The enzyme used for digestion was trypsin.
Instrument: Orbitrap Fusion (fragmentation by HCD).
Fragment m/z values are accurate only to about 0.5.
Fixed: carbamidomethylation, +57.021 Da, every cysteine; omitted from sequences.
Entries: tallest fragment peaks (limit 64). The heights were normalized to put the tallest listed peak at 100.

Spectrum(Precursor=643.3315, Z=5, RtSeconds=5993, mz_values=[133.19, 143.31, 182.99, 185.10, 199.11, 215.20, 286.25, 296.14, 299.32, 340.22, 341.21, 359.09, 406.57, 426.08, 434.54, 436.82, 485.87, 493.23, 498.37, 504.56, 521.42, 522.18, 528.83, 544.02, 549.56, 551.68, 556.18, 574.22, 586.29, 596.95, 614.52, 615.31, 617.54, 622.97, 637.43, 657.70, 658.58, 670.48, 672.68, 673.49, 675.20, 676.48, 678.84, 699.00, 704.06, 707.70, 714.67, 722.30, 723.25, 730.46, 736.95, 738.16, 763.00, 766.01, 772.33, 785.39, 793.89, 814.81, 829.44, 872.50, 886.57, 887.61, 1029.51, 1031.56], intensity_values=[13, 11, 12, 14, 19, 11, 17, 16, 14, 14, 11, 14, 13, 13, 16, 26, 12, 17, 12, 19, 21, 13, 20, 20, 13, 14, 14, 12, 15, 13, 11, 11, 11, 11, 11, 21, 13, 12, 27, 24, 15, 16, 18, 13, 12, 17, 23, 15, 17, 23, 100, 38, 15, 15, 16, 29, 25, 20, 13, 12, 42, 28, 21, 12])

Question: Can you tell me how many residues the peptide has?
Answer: 28 residues in total.

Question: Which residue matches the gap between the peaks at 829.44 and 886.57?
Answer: Delta = 57.13; match: glycine (G) (residue mass 57.02).

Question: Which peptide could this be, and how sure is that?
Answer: VQEHQHILDENEIVDGIDELGVLLYGHK
Confidence: 99%

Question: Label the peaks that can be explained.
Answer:
- b12++, 736.95
- y8, 886.57
- y8 13C, 887.61
- b7++, 436.82
- y6, 730.46
- y15++, 814.81
- b3-NH3, 340.22
- y7, 829.44
- b7, 872.50
- b10++, 615.31
- y5, 617.54

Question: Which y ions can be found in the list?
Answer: y5, y6, y7, y8 and y15.